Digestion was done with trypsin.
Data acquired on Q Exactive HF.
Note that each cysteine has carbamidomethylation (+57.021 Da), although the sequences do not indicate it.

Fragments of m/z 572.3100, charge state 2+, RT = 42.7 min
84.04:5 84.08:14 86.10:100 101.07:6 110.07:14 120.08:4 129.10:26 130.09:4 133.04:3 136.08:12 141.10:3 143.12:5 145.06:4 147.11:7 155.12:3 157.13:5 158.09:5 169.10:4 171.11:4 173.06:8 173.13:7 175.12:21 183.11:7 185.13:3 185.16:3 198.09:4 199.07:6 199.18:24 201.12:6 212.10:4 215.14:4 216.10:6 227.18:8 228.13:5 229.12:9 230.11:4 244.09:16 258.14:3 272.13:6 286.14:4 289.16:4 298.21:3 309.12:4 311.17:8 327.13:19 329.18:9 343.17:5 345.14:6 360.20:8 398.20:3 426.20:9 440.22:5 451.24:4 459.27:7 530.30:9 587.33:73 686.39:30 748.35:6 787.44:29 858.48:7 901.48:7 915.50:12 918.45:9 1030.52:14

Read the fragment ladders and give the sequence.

Precursor m/z 572.3100, charge 2+, neutral mass 1142.605 Da.

In the y series, reading runs from the C-terminus and begins at water plus a proton (19.018):
y1 175.12: +156.10 = R
y2 289.16: +114.04 = N
y3 360.20: +71.04 = A
y4 459.27: +99.07 = V
y5 530.30: +71.03 = A
y6 587.33: +57.03 = G
y7 686.39: +99.06 = V
y8 787.44: +101.05 = T
y9 858.48: +71.04 = A
y10 915.50: +57.02 = G
y11 1030.52: +115.02 = possibly D
Last y -> MH+ (whole peptide): 113.09 = L/I

Reading the b ions from the N-terminus, with a proton (1.007) as the start:
b2 229.12: +228.11 = perhaps D + L/I, or E + V, or M + P (order unknown)
b3 286.14: +57.02 = G

Putting the steps together: L(115.02 Da)GATVGAVANR. This is not a full sequence. L stands for leucine or isoleucine, which have the same mass.

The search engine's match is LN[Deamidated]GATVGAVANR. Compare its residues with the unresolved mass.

115.02 = N[Deamidated] (calculated 115.027)
Peptide mass: 1142.604 Da (calculated).

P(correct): 0.99
Matched peaks:
86.10 immonium L/I
143.12 int(AV-CO)
145.06 int(N[Deamidated]G-CO)
158.09 y1-NH3
171.11 int(AV)
173.06 int(N[Deamidated]G)
175.12 y1
201.12 a2
212.10 int(GAT-H2O)
228.13 int(VGA)
229.12 b2
230.11 int(GAT)
244.09 int(N[Deamidated]GA)
258.14 a3
272.13 y2-NH3
286.14 b3
289.16 y2
329.18 int(GATV)
343.17 y3-NH3
345.14 int(N[Deamidated]GAT)
360.20 y3
440.22 b5-H2O
459.27 y4
530.30 y5
587.33 y6
686.39 y7
787.44 y8
858.48 y9
915.50 y10
1030.52 y11